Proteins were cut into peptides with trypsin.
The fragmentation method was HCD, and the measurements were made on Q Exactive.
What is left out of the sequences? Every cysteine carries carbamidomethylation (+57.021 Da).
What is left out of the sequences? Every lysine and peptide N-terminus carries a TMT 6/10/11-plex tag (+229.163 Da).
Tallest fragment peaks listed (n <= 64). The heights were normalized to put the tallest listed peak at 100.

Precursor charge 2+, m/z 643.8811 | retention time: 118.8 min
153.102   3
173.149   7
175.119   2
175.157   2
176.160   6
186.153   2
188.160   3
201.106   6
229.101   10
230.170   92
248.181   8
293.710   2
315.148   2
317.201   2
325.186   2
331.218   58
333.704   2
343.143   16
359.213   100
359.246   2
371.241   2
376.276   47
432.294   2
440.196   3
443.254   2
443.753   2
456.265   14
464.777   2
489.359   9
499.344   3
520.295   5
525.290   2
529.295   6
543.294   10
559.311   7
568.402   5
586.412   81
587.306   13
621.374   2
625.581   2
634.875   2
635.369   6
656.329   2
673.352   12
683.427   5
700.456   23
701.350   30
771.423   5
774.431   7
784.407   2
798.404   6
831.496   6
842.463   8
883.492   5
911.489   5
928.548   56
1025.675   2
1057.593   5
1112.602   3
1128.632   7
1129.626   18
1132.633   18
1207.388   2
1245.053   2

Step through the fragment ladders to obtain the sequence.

The neutral mass of the precursor (m/z 643.8811, 2+) is 1285.748 Da.

y series, C-terminal residue first, counted from water plus a proton (19.018):
y1 376.276: +357.258 = K(+229.16)
y2 489.359: +113.083 = L/I
y3 586.412: +97.053 = P
y4 700.456: +114.044 = N
y5 831.496: +131.040 = M
y6 928.548: +97.052 = P
Step from the final y ion to the whole peptide (MH+): 358.21 = E with the terminal +229.16

Stepping through the b ions from the N-terminus, beginning from a proton (1.007):
b1 359.213: +358.206 = E with the terminal +229.16
b2 456.265: +97.052 = P
b3 587.306: +131.041 = M
b4 701.350: +114.044 = N
b5 798.404: +97.054 = P
b6 911.489: +113.085 = L/I
From the final b ion to the whole peptide (MH+ minus water): 357.26 = K(+229.16)

With a calculated mass of 1285.747 Da, EPMNPIK is the matched peptide. Telling L from I takes more than these masses.

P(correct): 0.99
Fragment matches: 376.276 (y(1)), 489.359 (y(2)), 586.412 (y(3)), 700.456 (y(4)), 831.496 (y(5)), 928.548 (y(6)), 464.777 (y(6)++), 359.213 (b(1)), 456.265 (b(2)), 587.306 (b(3)), 701.350 (b(4)), 798.404 (b(5)), 911.489 (b(6)), 359.246 (y(1)-NH3), 568.402 (y(3)-H2O), 683.427 (y(4)-NH3), 331.218 (a(1)), 559.311 (a(3)), 673.352 (a(4)), 883.492 (a(6)), 634.875 (parent-H2O++), 635.369 (parent-NH3++), 201.106 (internal PM-CO), 229.101 (internal PM), 325.186 (internal NPI), 343.143 (internal PMN), 440.196 (internal PMNP), 230.170 (tag ion)